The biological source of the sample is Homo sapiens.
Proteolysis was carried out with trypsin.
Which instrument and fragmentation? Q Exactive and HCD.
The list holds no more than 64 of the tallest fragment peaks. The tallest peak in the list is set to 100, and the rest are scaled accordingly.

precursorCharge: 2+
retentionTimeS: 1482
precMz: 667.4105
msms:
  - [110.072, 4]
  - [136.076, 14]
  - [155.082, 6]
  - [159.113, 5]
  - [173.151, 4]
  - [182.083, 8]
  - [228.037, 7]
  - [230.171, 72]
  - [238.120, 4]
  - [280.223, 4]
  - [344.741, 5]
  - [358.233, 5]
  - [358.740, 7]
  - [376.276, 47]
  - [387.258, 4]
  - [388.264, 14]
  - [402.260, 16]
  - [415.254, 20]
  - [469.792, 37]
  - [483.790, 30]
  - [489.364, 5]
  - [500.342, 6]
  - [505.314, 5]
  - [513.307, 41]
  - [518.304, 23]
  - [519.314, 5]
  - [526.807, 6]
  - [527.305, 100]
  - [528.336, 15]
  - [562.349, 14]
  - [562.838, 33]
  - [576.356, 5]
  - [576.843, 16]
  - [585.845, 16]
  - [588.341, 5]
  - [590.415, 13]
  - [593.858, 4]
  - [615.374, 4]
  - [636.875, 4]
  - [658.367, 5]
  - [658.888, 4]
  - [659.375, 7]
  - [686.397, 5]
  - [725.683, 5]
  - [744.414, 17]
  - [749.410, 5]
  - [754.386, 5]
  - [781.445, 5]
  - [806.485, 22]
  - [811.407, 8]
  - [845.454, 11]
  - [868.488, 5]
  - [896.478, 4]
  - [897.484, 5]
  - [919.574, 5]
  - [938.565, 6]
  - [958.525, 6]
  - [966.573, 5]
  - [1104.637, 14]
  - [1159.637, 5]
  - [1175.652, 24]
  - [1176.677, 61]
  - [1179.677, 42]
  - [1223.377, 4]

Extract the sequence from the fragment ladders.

The precursor at m/z 667.4105 with charge 2+ has a neutral mass of 1332.806 Da.

In the y series, reading runs from the C-terminus and begins at water plus a proton (19.018):
y1 376.276: +357.258 = K(+229.16)
y2 489.364: +113.088 = L/I
y3 590.415: +101.051 = T
y5 806.485: +216.070 = a gap that may be D + T, or E + S (this step gives no order)
y6 919.574: +113.089 = L/I
From the last y ion to the whole peptide (MH+): 414.24 = a gap that may be A + N, or G + Q, after taking off the terminal +229.16 (this step gives no order)

b-ion ladder, read starting at the N-terminus, from a single proton (1.007):
b2 415.254: +414.247 = a gap that may be A + N, or G + Q, after taking off the terminal +229.16 (this step gives no order)
b3 528.336: +113.082 = L/I
b4 615.374: +87.038 = S
b5 744.414: +129.040 = E
b6 845.454: +101.040 = T
b7 958.525: +113.071 = L/I
Last b ion to MH+ minus water: 357.28 = K(+229.16)

Putting the steps together: <gap 414.247>LSETLK(+229.16). This is not a full sequence. Mass does not tell L from I, so L stands for either.

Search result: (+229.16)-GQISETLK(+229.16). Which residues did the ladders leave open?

414.247 = (+229.16)-GQ (calculated 414.243)
Calculated mass 1332.802 Da; observed 1332.806 Da.

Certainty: 0.99
Peak assignments: tag ion at 230.171, y1 at 376.276, y5 at 806.485, b2 at 415.254, b5 at 744.414, b3 at 528.336, y3 at 590.415, b6 at 845.454, b7 at 958.525, a3 at 500.342, y2 at 489.364, y6 at 919.574, a2 at 387.258, prec-17^2 at 658.888, b4 at 615.374